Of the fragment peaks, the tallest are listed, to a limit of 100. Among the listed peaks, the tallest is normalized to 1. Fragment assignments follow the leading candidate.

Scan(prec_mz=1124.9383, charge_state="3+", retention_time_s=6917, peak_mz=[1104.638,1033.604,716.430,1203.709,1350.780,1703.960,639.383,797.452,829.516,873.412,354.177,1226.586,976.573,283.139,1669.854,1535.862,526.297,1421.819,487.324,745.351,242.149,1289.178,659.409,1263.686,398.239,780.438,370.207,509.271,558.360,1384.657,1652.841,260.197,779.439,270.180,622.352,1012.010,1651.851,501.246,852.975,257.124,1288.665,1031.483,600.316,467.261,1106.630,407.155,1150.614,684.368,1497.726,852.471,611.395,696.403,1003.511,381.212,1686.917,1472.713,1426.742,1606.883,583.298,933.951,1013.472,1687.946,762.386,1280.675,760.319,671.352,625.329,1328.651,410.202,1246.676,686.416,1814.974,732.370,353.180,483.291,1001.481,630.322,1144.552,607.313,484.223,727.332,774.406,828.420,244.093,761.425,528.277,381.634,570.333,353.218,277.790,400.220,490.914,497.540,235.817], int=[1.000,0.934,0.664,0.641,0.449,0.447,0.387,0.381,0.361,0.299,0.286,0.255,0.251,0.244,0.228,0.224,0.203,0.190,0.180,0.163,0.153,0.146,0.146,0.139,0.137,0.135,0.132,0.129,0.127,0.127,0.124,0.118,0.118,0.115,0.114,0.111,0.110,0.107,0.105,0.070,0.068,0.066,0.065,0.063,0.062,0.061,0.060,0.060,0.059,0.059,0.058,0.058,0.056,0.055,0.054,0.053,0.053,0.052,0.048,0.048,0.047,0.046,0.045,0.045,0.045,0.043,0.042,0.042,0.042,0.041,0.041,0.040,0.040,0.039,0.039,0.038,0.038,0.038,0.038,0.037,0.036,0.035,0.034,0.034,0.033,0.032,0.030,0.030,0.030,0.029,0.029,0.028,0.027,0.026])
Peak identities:
242.15	int(IQ)
244.09	int(DQ)
257.12	int(QQ)
260.20	y2
270.18	b3
283.14	int(PAN)
354.18	int(PQQ)
370.21	int(IQQ)
381.21	b4-17
398.24	b4
400.22	int(QIGT)
407.16	int(YDQ)
467.26	int(PQQL)
483.29	int(IQQI)
487.32	y4
501.25	int(PANAF)
509.27	b5-17
526.30	b5
558.36	y5
600.32	int(PANAFV)
622.35	b6-17
630.32	int(PQQLY)
639.38	b6
659.41	y6
696.40	b7
716.43	y7
745.35	int(PQQLYD)
779.44	b8-18
797.45	b8
829.52	y8
852.47	y17^2
852.98	y17^2+i
976.57	y9
1033.60	y10
1104.64	y11
1150.61	b11
1203.71	y12
1246.68	b12-17
1288.67	y24^2
1350.78	y13
1421.82	y14
1535.86	y15
1606.88	y16
1651.85	b15-18
1652.84	b15-17
1669.85	b15
1686.92	y17-17
1703.96	y17
1814.97	y18-17
First choice: GVIQQIGTPQQLYDQPANAFVAGFLGTANILK
P(correct): 99%
PTMs: none
Chemical formula: C154H242N40O45
Precursor mass error: +1.6 ppm
Matched intensity: 78%
Bonds covered: 22 of 31
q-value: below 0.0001
From protein: ABC transporter related protein (Pden_4660, A1BB27)
Residues: 214-245
Taxon: Paracoccus denitrificans
Observed mass: 3371.793 Da
Residues whose order the peaks leave open: G1-I3, P9-Q11, L12-Q15, N29-I30, L31-K32

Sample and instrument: The sample originates from Paracoccus denitrificans SD1. Conditions of this sample: material: cells. The digestion used trypsin. Spectra from Orbitrap Exploris 480, fragmentation method HCD.